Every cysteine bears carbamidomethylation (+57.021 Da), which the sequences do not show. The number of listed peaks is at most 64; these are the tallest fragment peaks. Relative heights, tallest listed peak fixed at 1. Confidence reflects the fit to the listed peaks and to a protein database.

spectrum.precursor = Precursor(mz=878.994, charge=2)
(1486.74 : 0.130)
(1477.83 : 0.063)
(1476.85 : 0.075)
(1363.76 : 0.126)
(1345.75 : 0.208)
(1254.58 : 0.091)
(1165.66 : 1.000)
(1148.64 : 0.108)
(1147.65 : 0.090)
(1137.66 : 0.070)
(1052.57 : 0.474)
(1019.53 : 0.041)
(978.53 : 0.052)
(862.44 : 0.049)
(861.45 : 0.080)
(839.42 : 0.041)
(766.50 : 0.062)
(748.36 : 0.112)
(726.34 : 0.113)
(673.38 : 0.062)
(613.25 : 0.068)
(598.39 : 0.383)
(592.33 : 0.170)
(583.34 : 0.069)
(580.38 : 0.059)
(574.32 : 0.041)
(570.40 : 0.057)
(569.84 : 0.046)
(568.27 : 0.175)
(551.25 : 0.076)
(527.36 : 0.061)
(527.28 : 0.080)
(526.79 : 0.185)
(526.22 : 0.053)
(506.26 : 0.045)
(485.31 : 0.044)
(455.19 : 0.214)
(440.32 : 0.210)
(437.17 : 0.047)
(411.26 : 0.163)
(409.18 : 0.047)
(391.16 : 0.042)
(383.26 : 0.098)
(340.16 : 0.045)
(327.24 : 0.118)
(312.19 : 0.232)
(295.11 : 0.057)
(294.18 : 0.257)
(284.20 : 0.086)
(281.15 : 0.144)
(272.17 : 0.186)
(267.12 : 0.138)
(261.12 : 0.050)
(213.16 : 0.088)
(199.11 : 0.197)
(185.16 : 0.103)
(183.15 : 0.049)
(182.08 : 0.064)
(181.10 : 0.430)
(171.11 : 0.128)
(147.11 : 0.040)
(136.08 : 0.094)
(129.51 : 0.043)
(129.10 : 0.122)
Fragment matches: 182.08 y1 +Y, 281.15 y2 +V, 592.33 y5 +PTI, 327.24 b3 +KVV, 440.32 b4 +I, 527.36 b5 +S, 598.39 b6 +A, 1052.57 b11, 526.79 b11(2+), 1165.66 b12 +L, 583.34 b12(2+), 1363.76 b14 +PT, 1476.85 b15 +I, 574.32 y5-H2O, 580.38 b6-H2O, 1147.65 b12-H2O, 1345.75 b14-H2O, 673.38 b14-H2O(2+), 570.40 a6, 1137.66 a12, 171.11 internal PT-CO, 181.10 internal PT-H2O, 185.16 internal VI-CO, 199.11 internal PT, 213.16 internal VI, 294.18 internal LPT-H2O, 312.19 internal LPT, 340.16 internal PAGN, 411.26 internal PTIV, 455.19 internal PAGND, 568.27 internal PAGNDL, 136.08 imm Y, 1148.64 b12-H2O M+1
Possible peptides:
* KVVISAPAGNDLPTIVY: near certain, 99%
Mods: none; Theoretical neutral mass: 1755.9771 Da; Cleavages seen: 9 of 16; Source protein: Glyceraldehyde-3-phosphate dehydrogenase (gap, D8DZJ1); Protein's organism: Segatella baroniae; Specificity: one end was not made by the enzyme; Order not shown by the fragments: K1-V3, P7-D11, P13-T14

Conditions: Sample from Segatella baroniae B14. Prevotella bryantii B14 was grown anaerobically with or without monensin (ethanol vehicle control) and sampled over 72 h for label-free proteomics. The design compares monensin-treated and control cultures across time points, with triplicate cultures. The enzyme used for digestion was trypsin. Fragment spectra were generated by HCD and measured on Q Exactive HF.